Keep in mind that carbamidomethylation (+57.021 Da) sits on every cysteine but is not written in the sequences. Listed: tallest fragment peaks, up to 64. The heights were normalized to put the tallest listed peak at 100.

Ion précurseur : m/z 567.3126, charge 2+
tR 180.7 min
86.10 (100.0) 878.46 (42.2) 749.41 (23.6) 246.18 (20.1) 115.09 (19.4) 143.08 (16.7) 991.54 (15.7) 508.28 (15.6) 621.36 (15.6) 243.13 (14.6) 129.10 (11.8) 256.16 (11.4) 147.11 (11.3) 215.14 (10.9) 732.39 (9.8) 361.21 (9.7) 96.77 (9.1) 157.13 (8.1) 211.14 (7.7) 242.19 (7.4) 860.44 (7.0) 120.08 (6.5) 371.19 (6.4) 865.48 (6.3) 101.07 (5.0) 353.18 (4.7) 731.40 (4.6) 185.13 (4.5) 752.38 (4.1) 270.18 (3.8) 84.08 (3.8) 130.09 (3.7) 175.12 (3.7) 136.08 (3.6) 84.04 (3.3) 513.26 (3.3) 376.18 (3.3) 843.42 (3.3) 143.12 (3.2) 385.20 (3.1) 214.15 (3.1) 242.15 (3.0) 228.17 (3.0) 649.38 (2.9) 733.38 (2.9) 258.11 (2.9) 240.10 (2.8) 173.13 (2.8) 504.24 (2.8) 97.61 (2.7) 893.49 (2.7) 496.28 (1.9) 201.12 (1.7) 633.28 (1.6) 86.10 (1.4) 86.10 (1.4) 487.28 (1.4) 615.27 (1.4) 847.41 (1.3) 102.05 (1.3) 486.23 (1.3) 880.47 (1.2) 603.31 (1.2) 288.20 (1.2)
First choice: AAIEQLFDVK
Posterior probability: 0.99
Modified residues: none | Chemical formula: C52H84N12O16 | Backbone bonds with an ion: 8 of 9 | Neutral mass: 1132.611 Da
Ion assignments: 84.04: immonium E-H2O; 84.08: immonium K-NH3; 86.10: immonium L/I; 101.07: immonium Q; 102.05: immonium E; 115.09: a2; 120.08: immonium F; 129.10: y1-H2O; 130.09: y1-NH3; 143.08: b2; 147.11: y1; 157.13: int AI-CO; 185.13: int AI; 214.15: int QL-CO; 215.14: int IE-CO; 228.17: a3; 240.10: int EQ-H2O; 242.15: int QL; 243.13: int IE; 246.18: y2; 256.16: b3; 258.11: int EQ; 353.18: int IEQ-H2O; 361.21: y3; 371.19: int IEQ; 376.18: int LFD; 385.20: b4; 496.28: y8^2; 504.24: int QLFD; 508.28: y4; 513.26: b5; 621.36: y5; 731.40: y6-H2O; 732.39: y6-NH3; 749.41: y6; 860.44: y7-H2O; 878.46: y7; 991.54: y8

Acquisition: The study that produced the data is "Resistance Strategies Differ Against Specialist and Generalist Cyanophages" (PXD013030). Recorded for this sample: organism: Synechococcus; treatment: cyanophage infection. Protease for the digest: trypsin. How were the spectra acquired? On Q Exactive, using HCD.